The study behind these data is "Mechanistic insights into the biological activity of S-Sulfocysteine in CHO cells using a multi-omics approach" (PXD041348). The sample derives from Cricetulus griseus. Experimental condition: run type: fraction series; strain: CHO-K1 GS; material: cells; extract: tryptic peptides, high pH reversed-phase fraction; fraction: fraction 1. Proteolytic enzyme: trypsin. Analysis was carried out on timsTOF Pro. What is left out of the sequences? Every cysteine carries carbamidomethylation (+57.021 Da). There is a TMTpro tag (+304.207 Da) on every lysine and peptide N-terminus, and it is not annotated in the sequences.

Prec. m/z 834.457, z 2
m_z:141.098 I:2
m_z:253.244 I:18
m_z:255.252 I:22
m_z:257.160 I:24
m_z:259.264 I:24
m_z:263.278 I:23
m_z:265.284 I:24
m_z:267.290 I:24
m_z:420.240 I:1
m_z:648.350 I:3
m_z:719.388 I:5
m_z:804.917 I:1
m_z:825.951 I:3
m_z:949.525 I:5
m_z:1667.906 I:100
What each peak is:
949.525  y6
420.240  b1 +D
648.350  b3 +VE
719.388  b4 +A
825.951  precursor-17(2+)
1667.906  precursor
Putative peptide: DVEAPASNEK, probability 90%
Elemental formula: C59[13C]14H120N14[15N]4O25 | Theoretical neutral mass: 1666.9023 Da | Cleavages seen: 3 of 9 | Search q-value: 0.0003 | Order not shown by the fragments: V2-E3, P5-K10